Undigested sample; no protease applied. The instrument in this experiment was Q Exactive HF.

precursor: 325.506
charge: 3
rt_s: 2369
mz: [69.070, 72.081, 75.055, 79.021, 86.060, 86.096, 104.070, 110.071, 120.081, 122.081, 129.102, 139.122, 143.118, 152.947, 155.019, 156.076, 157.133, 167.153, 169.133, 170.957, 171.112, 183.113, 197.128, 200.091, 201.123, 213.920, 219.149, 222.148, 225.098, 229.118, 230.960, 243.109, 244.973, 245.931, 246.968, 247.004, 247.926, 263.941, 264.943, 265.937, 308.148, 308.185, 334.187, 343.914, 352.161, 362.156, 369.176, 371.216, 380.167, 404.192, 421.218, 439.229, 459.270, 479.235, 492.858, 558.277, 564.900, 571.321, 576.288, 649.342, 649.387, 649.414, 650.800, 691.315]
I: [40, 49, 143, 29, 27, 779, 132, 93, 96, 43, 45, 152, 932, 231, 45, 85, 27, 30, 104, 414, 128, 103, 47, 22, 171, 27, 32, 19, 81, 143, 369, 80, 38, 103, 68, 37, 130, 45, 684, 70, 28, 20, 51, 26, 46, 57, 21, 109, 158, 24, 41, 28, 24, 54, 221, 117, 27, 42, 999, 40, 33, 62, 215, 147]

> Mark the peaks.
156.076 = y1, 243.109 = y2, 380.167 = y3, 479.235 = y4, 576.288 = y5, 691.315 = y6, 171.112 = b2, 225.098 = y2-H2O, 362.156 = y3-H2O, 558.277 = y5-H2O, 143.118 = a2, 169.133 = PV-CO internal, 197.128 = PV internal, 201.123 = ID-CO internal, 229.118 = ID internal, 334.187 = PVH internal, 421.218 = PVHS internal, 72.081 = immonium V, 86.096 = immonium L/I, 110.071 = immonium H

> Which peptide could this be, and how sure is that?
GIIDPVHSH, near certain, 99%

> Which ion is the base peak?
What appears at m/z 576.288 is y5, namely the last 5 residues (PVHSH), charge 1+.

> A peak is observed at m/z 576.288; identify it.
The peak at m/z 576.288 belongs to y5, i.e. the last 5 residues (PVHSH), charge 1+.

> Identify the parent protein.
Plectin (PLEC, Q15149, Homo sapiens), residues 3610 to 3618; the same sequence is also encoded elsewhere (other genes: 1).